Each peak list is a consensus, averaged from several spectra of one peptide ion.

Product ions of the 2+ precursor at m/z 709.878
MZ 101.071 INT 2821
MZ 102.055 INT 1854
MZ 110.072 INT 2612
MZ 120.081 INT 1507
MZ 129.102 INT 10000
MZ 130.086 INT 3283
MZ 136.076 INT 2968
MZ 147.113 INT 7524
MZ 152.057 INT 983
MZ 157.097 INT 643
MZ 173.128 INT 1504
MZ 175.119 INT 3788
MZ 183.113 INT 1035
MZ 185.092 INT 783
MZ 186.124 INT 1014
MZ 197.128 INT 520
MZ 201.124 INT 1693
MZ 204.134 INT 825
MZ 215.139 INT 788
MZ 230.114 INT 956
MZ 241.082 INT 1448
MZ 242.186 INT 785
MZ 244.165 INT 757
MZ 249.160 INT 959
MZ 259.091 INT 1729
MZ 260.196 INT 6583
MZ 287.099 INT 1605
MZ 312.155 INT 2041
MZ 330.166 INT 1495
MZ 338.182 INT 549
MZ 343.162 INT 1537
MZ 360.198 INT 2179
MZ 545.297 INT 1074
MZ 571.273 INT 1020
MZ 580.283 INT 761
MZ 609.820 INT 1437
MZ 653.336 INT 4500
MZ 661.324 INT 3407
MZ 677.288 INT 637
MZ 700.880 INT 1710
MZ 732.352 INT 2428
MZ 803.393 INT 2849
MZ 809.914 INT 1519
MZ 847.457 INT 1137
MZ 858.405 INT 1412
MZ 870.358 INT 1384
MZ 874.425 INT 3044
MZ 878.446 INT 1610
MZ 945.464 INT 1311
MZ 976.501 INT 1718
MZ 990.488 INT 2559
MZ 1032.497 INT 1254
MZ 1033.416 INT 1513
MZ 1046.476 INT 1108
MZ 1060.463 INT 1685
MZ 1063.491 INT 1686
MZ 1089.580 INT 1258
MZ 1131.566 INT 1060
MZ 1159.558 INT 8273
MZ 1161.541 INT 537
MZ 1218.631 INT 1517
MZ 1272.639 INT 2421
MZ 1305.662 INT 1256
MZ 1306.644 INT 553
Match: ISELENRSTEIK
Reliability: 0.99
Modifications: none
Formula: C59H103N17O23
Calculated monoisotopic mass: 1417.7413 Da
Matched intensity: 51%
Backbone bonds with an ion: 7 of 11
From protein: Ubiquinone biosynthesis accessory factor UbiK (ubiK, Q46868)
Residues: 73-84
Taxon: Escherichia coli
Order taken from the database: N6-E10
Interpreted peaks: 102.055 immonium E; 129.102 y1-H2O; 130.086 y1-NH3; 147.113 y1; 173.128 a2; 183.113 b2-H2O; 201.124 b2; 242.186 y2-H2O; 260.196 y2; 312.155 b3-H2O; 330.166 b3; 545.297 y9++; 571.273 b10-H2O++; 580.283 b10++; 609.820 y10++; 653.336 y11++; 847.457 y7; 976.501 y8; 1089.580 y9; 1131.566 a10; 1159.558 b10; 1218.631 y10; 1272.639 b11; 1305.662 y11; 1306.644 y11 isotope

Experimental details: Sample species: Escherichia coli. Method used for fragmentation: HCD.